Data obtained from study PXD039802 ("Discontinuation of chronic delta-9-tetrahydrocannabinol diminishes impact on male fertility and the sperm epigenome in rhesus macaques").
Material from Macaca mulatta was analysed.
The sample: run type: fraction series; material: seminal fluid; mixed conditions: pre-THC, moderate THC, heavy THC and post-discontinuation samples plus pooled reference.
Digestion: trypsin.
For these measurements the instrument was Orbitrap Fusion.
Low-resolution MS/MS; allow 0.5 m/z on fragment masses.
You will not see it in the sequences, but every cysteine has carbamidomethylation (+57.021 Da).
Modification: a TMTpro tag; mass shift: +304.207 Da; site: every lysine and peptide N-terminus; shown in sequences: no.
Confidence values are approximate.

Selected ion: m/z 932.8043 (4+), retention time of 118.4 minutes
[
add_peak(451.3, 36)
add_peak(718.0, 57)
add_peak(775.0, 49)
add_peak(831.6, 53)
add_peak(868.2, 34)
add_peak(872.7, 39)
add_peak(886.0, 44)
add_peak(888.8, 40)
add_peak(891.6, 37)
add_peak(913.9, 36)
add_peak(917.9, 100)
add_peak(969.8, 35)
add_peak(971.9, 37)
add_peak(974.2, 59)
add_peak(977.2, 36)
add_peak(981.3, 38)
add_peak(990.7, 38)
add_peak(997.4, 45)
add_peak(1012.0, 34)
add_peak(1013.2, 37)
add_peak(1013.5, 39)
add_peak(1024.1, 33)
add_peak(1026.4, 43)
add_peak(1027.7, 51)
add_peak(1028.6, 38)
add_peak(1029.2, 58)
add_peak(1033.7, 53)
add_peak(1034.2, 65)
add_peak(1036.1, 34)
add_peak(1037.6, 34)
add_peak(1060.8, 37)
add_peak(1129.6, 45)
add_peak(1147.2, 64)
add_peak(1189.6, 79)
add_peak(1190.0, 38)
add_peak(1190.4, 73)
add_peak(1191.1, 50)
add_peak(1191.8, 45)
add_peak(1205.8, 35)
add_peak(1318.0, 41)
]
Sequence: KTAALQNVNISGSFELQLYTGKK isolated at M+1 (confidence 75%)
Neutral mass: 3727.188 Da (M+1 peak)
Annotated peaks: y1 +K at 451.3; y13(2+) at 1033.7; y15(2+) +NI at 1147.2; b8(2+) at 718.0; b9(2+) +N at 775.0; b10(2+) +I at 831.6; b17(2+) at 1205.8; y6 or y18(2+) at 1318.0